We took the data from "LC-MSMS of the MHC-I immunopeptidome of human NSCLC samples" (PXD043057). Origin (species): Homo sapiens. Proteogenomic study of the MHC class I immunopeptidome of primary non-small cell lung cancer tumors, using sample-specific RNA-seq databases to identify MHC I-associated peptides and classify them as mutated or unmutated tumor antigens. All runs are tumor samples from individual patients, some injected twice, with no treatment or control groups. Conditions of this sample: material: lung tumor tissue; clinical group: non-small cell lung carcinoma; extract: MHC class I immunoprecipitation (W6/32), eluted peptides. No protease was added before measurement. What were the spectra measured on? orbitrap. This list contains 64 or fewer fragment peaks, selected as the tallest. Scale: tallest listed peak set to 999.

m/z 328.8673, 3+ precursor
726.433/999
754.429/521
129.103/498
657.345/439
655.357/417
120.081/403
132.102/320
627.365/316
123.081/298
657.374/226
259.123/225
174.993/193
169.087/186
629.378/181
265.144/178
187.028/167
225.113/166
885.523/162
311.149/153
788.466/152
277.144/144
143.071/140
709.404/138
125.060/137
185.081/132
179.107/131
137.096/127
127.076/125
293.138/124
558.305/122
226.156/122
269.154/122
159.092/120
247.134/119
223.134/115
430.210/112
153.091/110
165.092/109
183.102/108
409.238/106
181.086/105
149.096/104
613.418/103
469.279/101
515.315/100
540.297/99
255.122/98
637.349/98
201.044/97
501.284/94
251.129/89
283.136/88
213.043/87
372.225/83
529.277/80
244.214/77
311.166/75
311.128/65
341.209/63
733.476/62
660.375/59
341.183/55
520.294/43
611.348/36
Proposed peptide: VPKDKWVL
How sure: good
Molecular formula: C48H77N11O11 | Mass error: -0.3 ppm | Intensity explained: 22% | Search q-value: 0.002 | From protein: Tyrosine-protein kinase Fes/Fps (FES, P07332) | Neutral mass: 983.580 Da
Fragment matches: y1 = 132.102; Imm-W = 159.092; y5 = 660.375; a6 = 726.433; b6 = 754.429; y6 = 788.466; y7 = 885.523